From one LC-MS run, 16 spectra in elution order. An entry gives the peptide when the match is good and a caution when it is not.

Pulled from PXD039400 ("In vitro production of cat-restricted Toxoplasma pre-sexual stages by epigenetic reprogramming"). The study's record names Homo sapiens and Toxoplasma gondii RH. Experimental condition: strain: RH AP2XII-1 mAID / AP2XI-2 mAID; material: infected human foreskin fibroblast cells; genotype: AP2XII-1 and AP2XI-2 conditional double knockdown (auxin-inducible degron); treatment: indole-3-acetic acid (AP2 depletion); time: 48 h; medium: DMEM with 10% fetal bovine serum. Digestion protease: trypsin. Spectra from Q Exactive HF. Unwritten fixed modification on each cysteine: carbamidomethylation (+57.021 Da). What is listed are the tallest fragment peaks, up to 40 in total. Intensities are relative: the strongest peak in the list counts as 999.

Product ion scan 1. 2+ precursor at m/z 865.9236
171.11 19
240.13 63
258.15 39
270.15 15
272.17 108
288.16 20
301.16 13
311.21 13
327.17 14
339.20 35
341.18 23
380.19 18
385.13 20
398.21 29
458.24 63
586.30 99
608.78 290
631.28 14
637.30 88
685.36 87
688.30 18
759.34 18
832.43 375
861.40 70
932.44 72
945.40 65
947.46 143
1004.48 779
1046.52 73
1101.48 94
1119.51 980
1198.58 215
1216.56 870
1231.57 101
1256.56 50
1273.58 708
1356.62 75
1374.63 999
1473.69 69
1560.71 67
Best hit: AQGQLLDAAGNGDEELK at M+2
Match confidence: 0.20
Other candidates: AQ(+0.98)GQLLDAAGNGDEELK at M+1, probability 0.20; AQGQ(+0.98)LLDAAGNGDEELK at M+1, probability 0.15; something unlisted, probability 0.45
A deamidated peptide is hard to tell from a heavier isotope of the unmodified one.
Explained peaks for the first candidate:
861.40 y8
932.44 y9
1231.57 y12
1101.48 y11-NH3

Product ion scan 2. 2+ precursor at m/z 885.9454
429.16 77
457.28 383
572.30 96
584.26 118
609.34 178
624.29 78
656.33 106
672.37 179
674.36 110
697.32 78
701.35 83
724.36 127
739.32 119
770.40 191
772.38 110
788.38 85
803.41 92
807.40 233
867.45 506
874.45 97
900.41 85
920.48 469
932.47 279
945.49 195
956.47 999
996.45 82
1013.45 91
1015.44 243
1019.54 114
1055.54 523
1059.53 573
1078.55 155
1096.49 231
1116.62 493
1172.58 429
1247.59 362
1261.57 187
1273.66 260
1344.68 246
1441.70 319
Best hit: IEEETLVAPSEDPVNK at M+1
Match confidence: 0.90
Other candidates: -
PTMs: none | Calculated monoisotopic mass: 1768.8731 Da | Explained intensity: 31% | From protein: Acetyltransferase domain-containing protein (BN1205_103473, V4ZH81) | Residues: 56-71
Explained peaks:
457.28 y4
572.30 y5
701.35 y6
788.38 y7
956.47 y9
1055.54 y10
584.26 b5-H2O
867.45 b8-H2O
429.16 int(PSED)

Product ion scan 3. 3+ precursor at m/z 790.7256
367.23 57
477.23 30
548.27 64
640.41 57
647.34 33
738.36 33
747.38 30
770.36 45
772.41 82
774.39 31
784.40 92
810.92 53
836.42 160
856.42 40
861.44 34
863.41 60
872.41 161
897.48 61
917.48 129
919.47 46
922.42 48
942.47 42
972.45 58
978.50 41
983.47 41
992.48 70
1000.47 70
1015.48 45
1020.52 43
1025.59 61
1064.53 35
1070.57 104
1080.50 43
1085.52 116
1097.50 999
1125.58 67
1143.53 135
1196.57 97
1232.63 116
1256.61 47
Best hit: AVAAGLGSPQDDYDIIHVAGTN(+0.98)GK
Match confidence: 0.80
Other candidates: something unlisted, probability 0.20
Explained peaks:
477.23 y5
548.27 y6
647.34 y7
784.40 y8
897.48 y9
1125.58 y11
872.41 y16++
863.41 y16-H2O++
992.48 y19-NH3++

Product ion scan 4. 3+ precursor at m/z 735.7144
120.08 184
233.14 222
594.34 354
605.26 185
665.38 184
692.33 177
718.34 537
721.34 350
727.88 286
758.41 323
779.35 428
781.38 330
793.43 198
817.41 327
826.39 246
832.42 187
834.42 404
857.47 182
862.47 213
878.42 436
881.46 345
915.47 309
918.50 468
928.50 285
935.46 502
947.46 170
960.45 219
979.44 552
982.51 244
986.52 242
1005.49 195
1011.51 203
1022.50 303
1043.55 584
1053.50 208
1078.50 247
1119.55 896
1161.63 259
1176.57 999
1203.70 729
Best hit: HLMLVAQSFGPSTIEETSQK at M+2
Match confidence: 0.90
Other candidates: -
PTMs: none | Calculated monoisotopic mass: 2202.0991 Da | Explained intensity: 33%
Explained peaks:
721.34 y6
834.42 y7
935.46 y8
1022.50 y9
1119.55 y10
1176.57 y11
594.34 b5
665.38 b6
793.43 b7
862.47 b8-H2O
120.08 immonium F

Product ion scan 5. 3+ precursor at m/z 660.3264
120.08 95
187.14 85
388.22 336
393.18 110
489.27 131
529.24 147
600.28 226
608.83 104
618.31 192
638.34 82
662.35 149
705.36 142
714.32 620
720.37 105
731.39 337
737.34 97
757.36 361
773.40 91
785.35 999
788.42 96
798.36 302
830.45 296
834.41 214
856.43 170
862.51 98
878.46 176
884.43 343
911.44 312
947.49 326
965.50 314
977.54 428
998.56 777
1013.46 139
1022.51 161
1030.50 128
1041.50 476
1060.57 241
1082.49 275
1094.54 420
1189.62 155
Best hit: REDGAANAVESFLETPGSK at M+1
Match confidence: 0.99
Other candidates: -
PTMs: none | Calculated monoisotopic mass: 1976.9439 Da | Explained intensity: 59% | From protein: N-terminal acetyltransferase complex subunit NA RG 1, putative (BN1205_064170, B6KDY4) | Residues: 477-495
Explained peaks:
388.22 y4
489.27 y5
618.31 y6
731.39 y7
878.46 y8
965.50 y9
1094.54 y10
911.44 y18++
529.24 b5
600.28 b6
714.32 b7
785.35 b8
393.18 b8++
884.43 b9
1013.46 b10
947.49 y9-H2O
1082.49 b11-H2O
757.36 a8
856.43 a9
120.08 immonium F

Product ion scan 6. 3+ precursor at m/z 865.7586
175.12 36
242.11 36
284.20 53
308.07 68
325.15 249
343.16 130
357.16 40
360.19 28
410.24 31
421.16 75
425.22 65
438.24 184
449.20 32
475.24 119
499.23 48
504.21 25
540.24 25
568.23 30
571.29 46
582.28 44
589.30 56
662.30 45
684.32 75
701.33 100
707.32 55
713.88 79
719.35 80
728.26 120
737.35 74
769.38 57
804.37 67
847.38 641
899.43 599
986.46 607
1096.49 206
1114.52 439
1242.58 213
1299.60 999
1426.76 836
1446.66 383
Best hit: CM(+15.99)IFCPVAATPAQQDALLKDAEK at M+2
Match confidence: 0.60
Other candidates: something unlisted, probability 0.40
Explained peaks:
1426.76 y13
713.88 y13++
308.07 b2
421.16 b3
568.23 b4
728.26 b5
357.16 b3-CH4SO

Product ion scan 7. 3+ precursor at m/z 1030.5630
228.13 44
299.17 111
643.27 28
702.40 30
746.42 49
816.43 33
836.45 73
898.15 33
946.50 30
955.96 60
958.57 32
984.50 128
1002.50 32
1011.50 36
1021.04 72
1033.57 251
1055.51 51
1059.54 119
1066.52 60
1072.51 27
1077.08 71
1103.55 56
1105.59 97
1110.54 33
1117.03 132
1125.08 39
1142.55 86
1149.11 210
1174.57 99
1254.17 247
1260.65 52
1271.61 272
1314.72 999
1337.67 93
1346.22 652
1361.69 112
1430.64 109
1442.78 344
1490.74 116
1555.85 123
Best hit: VQAVPSPLSGSPSSASSPAAQRPASAVDLLIK at M+1
Match confidence: 0.90
Other candidates: -
PTMs: none | Calculated monoisotopic mass: 3087.6564 Da | Explained intensity: 32% | From protein: Uncharacterized protein (TGRH88_024540, A0A7J6KAQ2) | Residues: 430-461
Explained peaks:
1033.57 y21++
1077.08 y22++
1105.59 y23++
1149.11 y24++
1254.17 y26++
1346.22 y28++
228.13 b2
299.17 b3

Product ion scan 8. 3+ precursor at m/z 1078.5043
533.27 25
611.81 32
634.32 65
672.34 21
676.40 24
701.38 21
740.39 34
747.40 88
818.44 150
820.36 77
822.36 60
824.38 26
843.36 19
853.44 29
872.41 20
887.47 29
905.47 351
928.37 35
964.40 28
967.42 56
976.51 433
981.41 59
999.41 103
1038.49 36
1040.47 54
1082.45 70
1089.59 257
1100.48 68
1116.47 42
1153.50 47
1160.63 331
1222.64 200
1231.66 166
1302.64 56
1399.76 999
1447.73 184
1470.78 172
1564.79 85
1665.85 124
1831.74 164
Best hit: SEGHSQTNSATGSGSADGEAPAAALASALTAETGR at M+3
Match confidence: 0.90
Other candidates: -
PTMs: none | Calculated monoisotopic mass: 3229.4719 Da | Explained intensity: 74%
Explained peaks:
533.27 y5
634.32 y6
747.40 y7
818.44 y8
905.47 y9
976.51 y10
1089.59 y11
1160.63 y12
1231.66 y13
1399.76 y15
1470.78 y16
928.37 b9
999.41 b10
1100.48 b11
1831.74 b20
887.47 y9-H2O
981.41 b10-H2O
1082.45 b11-H2O

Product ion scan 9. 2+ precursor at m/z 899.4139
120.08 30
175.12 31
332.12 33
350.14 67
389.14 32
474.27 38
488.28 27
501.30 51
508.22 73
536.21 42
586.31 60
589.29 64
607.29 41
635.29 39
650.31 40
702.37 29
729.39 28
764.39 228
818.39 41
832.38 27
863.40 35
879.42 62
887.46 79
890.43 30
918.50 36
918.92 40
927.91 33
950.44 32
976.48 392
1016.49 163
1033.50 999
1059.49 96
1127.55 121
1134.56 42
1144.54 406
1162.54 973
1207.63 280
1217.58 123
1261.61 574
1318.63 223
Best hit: FSDWVEGPDFEEALR at M+1
Match confidence: 0.99
Other candidates: -
PTMs: none | Calculated monoisotopic mass: 1795.8053 Da | Explained intensity: 68% | From protein: DNA helicase (BN1205_060010, V4ZAT4) | Residues: 742-756
Explained peaks:
175.12 y1
488.28 y4
764.39 y6
879.42 y7
976.48 y8
1033.50 y9
1162.54 y10
1261.61 y11
350.14 b3
635.29 b5
1144.54 y10-H2O
332.12 b3-H2O
607.29 a5
389.14 int(SDW)
120.08 immonium F

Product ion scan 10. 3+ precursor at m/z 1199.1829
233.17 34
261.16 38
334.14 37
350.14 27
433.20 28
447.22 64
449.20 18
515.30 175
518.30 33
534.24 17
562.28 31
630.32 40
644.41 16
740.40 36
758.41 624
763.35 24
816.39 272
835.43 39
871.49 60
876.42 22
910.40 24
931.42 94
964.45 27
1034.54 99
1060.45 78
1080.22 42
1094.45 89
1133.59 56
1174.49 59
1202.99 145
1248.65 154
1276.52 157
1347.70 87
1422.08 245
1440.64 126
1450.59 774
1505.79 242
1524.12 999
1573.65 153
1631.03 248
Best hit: LFADVFGGSFFGGRPEGEDDESSEEDGEDGVSPR at M+3
Match confidence: 0.90
Other candidates: -
PTMs: none | Calculated monoisotopic mass: 3591.5186 Da | Explained intensity: 61% | From protein: Uncharacterized protein (BN1205_048040, V4YXR3) | Residues: 784-817
Explained peaks:
515.30 y5
630.32 y6
816.39 y8
931.42 y9
1060.45 y10
1276.52 y12
1174.49 y22++
1202.99 y23++
1422.08 y27++
1450.59 y28++
1524.12 y29++
1573.65 y30++
261.16 b2
447.22 b4
876.42 b9-H2O
233.17 a2
334.14 int(FAD)

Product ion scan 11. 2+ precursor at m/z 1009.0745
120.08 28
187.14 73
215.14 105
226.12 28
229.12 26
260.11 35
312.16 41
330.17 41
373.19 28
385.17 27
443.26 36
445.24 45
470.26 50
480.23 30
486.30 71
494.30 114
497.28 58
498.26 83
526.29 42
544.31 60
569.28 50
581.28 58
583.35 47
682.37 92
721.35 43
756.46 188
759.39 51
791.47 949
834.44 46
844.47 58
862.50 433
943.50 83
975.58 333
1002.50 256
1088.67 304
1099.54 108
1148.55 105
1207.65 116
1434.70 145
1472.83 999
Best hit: TLVETPESALLAPSIFVTK at M+1
Match confidence: 0.90
Other candidates: -
PTMs: none | Calculated monoisotopic mass: 2015.1191 Da | Explained intensity: 70% | From protein: E3 ubiquitin protein ligase (TGRH88_055480, A0A7J6JZQ5) | Residues: 115-133
Explained peaks:
494.30 y4
791.47 y7
862.50 y8
975.58 y9
1088.67 y10
1472.83 y14
215.14 b2
443.26 b4
526.29 b5-H2O
1207.65 b12-H2O
187.14 a2
229.12 int(VE)
312.16 int(VET-H2O)
330.17 int(VET)
385.17 int(PESA)
445.24 int(PSIF)
498.26 int(PESAL)
544.31 int(PSIFV)
120.08 immonium F

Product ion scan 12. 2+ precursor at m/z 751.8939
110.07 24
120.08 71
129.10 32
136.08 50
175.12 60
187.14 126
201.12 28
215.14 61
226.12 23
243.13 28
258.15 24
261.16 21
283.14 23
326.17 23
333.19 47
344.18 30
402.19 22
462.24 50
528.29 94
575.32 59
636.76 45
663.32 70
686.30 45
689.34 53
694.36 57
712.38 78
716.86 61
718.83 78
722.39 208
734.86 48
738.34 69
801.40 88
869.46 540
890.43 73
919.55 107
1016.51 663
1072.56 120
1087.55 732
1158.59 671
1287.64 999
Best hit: TLEAAFFFIEGTR at M+1
Match confidence: 0.99
Other candidates: -
PTMs: none | Calculated monoisotopic mass: 1500.7613 Da | Explained intensity: 77% | From protein: Nucleolar protein 9 (BN1205_086490, V4YZN6) | Residues: 919-931
Explained peaks:
175.12 y1
333.19 y3
462.24 y4
575.32 y5
722.39 y6
869.46 y7
1016.51 y8
1087.55 y9
1158.59 y10
1287.64 y11
215.14 b2
344.18 b3
326.17 b3-H2O
187.14 a2
243.13 int(LE)
261.16 int(FI)
120.08 immonium F

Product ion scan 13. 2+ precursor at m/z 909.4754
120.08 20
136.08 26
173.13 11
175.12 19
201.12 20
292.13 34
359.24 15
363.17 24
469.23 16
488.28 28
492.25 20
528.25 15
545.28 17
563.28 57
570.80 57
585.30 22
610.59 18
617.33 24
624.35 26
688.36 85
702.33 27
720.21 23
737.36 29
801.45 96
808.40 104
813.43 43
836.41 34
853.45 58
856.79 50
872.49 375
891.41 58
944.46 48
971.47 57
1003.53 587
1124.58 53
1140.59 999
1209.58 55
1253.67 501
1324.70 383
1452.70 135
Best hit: SLYQALHMALAEELAR at M+2
Match confidence: 0.99
Other candidates: -
PTMs: none | Calculated monoisotopic mass: 1814.9349 Da | Explained intensity: 81% | From protein: Pyruvate dehydrogenase E1 beta subunit,putative (BN1205_019750, B9Q6G0) | Residues: 142-157
Explained peaks:
175.12 y1
359.24 y3
488.28 y4
617.33 y5
688.36 y6
801.45 y7
872.49 y8
1003.53 y9
1140.59 y10
570.80 y10++
1253.67 y11
1324.70 y12
201.12 b2
492.25 b4
563.28 b5
813.43 b7
944.46 b8
173.13 a2
292.13 int(YQ)
363.17 int(YQA)
136.08 immonium Y

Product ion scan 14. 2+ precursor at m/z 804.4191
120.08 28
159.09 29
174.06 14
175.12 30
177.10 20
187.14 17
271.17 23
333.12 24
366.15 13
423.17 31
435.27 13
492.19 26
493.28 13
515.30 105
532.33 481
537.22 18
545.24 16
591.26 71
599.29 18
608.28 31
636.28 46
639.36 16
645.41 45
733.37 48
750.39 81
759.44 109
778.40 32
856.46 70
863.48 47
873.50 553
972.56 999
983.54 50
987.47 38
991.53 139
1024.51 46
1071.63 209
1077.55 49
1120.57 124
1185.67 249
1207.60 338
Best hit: GFW(+31.99)NVVNNIPFLR
Match confidence: 0.85
Other candidates: something unlisted, probability 0.15
PTMs: dioxidation on W3 | Calculated monoisotopic mass: 1606.8256 Da | Mass error: -1.2 ppm | Explained intensity: 72% | From protein: Prostaglandin G/H synthase 2 (PTGS2, P35354) | Residues: 83-95
Explained peaks:
175.12 y1
435.27 y3
532.33 y4
645.41 y5
759.44 y6
873.50 y7
972.56 y8
1071.63 y9
1185.67 y10
423.17 b3
537.22 b4
636.28 b5
515.30 y4-NH3
856.46 y7-NH3
177.10 a2
608.28 a5
333.12 int(W(+31.99)N)
366.15 int(FW(+31.99))
120.08 immonium F
159.09 immonium W

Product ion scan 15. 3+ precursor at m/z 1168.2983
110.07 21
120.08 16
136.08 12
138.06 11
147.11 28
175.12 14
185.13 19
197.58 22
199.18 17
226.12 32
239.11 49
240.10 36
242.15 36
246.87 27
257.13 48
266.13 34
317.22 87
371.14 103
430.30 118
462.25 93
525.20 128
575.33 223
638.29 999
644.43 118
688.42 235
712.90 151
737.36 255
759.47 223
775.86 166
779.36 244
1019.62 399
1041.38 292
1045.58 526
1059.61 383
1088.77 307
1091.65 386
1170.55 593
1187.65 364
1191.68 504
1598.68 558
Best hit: QQGGGNLVLPVHQLLQENEQQTAFLDTIIAVK at M+1
Match confidence: 0.45
Other candidates: QQGGGN(+0.98)LVLPVHQLLQENEQQTAFLDTIIAVK, probability 0.35; something unlisted, probability 0.20
A deamidated peptide is hard to tell from a heavier isotope of the unmodified one.
Explained peaks for the first candidate:
147.11 y1
317.22 y3
430.30 y4
644.43 y6
759.47 y7
1019.62 y9
257.13 b2
239.11 b2-H2O
240.10 b2-NH3
525.20 b6-NH3
638.29 b7-NH3
737.36 b8-NH3
1045.58 b11-H2O
185.13 int(IA)
242.15 int(QL)
266.13 int(HQ)
462.25 int(PVHQ)
575.33 int(PVHQL)
688.42 int(PVHQLL)
110.07 immonium H
120.08 immonium F

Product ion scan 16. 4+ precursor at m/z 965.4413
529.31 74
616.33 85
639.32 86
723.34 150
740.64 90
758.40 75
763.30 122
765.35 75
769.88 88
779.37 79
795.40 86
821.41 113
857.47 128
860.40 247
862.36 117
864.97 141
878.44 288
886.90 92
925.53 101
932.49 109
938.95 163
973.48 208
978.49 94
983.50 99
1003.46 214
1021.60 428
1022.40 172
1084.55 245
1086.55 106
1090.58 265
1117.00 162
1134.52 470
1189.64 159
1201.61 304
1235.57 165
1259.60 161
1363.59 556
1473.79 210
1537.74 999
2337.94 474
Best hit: KDDGSEMVCIVEYVDLESQEQAMDILHSNSPYR at M+1
Match confidence: 0.90
Other candidates: -
PTMs: only the fixed ones | Calculated monoisotopic mass: 3856.7230 Da | Explained intensity: 27%
Explained peaks:
723.34 y6
860.40 y7
973.48 y8
1086.55 y9
1201.61 y10
1117.00 y19++
763.30 b7
862.36 b8
1022.40 b9
1363.59 b12